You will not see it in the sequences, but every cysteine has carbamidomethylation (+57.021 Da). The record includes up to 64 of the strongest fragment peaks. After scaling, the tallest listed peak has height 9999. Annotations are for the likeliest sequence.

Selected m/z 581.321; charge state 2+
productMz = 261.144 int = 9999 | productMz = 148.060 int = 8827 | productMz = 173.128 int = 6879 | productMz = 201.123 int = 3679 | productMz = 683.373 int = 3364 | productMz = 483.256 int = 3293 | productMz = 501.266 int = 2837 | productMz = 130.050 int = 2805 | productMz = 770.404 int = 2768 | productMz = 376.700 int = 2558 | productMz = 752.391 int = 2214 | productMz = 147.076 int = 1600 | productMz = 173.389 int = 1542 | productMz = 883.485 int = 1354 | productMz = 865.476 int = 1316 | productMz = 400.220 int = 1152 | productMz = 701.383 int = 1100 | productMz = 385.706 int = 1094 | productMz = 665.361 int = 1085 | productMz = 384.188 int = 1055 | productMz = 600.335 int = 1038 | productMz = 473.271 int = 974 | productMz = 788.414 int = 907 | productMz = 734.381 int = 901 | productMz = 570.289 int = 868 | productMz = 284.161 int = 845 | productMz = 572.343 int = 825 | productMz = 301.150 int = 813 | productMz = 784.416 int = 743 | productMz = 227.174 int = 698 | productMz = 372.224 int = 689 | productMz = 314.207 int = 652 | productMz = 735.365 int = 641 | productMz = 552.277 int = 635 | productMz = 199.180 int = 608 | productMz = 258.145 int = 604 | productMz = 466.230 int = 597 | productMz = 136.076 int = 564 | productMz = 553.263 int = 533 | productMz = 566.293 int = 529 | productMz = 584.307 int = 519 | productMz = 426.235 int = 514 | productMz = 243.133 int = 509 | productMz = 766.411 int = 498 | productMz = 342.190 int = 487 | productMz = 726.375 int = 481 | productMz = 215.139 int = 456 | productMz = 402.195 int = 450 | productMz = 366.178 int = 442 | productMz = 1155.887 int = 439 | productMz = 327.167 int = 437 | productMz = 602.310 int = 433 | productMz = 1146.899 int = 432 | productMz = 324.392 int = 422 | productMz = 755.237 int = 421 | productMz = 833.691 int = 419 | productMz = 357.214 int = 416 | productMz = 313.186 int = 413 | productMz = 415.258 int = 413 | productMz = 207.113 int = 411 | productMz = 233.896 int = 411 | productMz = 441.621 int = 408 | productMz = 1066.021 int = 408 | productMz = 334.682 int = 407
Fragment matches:
m/z 261.144: y(2)
m/z 148.060: y(1)
m/z 173.128: a(2)
m/z 201.123: b(2)
m/z 683.373: b(8)-18
m/z 483.256: b(6)-18
m/z 501.266: b(6)
m/z 130.050: y(1)-18
m/z 770.404: b(9)-18
m/z 883.485: b(10)-18
m/z 701.383: b(8)
m/z 384.188: b(5)-18
m/z 600.335: b(7)
m/z 473.271: a(6)
m/z 788.414: b(9)
m/z 572.343: a(7)
m/z 301.150: internal VGSG
m/z 227.174: internal II
m/z 314.207: internal SII
m/z 199.180: internal II-28
m/z 258.145: b(3)
m/z 243.133: y(2)-18
m/z 402.195: b(5)
m/z 327.167: b(4)-18
m/z 357.214: internal GVVT
m/z 415.258: internal TSII
Match: TVGSGVVTSIIE
Probability correct: 99%
Could also be: none found
Intensity explained: 67%
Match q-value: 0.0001
Observed mass: 1160.627 Da

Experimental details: Experimental condition: organism: human gut microbiota; material: fecal microbes (stool). Proteins were digested with trypsin. Data were collected with HCD fragmentation on Orbitrap Fusion.